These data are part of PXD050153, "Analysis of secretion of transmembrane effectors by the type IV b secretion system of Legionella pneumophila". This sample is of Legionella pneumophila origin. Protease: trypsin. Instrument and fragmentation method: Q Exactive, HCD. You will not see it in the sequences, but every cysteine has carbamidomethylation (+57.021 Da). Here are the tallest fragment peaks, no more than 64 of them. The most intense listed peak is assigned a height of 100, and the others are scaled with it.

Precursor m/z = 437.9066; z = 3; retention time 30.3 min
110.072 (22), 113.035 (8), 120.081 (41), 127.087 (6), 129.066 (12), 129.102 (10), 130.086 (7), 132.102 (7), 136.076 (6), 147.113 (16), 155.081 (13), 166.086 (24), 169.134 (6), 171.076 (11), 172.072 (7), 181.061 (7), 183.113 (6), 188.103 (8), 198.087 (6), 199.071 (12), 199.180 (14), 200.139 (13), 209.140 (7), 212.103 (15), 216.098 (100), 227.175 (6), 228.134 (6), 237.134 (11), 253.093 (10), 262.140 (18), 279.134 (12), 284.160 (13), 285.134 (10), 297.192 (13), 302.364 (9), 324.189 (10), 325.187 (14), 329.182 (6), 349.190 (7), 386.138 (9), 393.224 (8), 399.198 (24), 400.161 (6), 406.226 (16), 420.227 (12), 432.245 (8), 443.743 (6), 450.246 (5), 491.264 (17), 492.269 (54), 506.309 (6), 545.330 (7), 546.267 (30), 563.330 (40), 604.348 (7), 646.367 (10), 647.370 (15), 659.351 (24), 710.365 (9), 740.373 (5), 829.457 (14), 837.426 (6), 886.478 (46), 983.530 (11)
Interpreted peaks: y1 +K 147.113, y2 +D 262.140, y3 +H 399.198, y4 +F 546.267, y5 +L 659.351, y7 +GL 829.457, y8 +G 886.478, y8(2+) 443.743, y9 +P 983.530, y9(2+) 492.269, b2 +TN 216.098, b3 +L 329.182, y1-H2O 129.102, y1-NH3 130.086, y7-H2O(2+) 406.226, b2-H2O 198.087, b2-NH3 199.071, a2 188.103, int PG-CO 127.087, int PG 155.081, int LL-CO 199.180, int NL-CO 200.139, int PGG 212.103, int LL 227.175, int NL 228.134, int HD 253.093, int FH 285.134, int NLP 325.187, int FHD 400.161, immonium H 110.072, immonium F 120.081
Ranking:
1. TNLPGGLLFHDK (0.99)
PTMs: none; Theoretical neutral mass: 1310.6983 Da; Precursor mass error: -0.2 ppm; Intensity explained: 63%; Bonds covered: 9 of 11; Precursor neutral mass: 1310.698 Da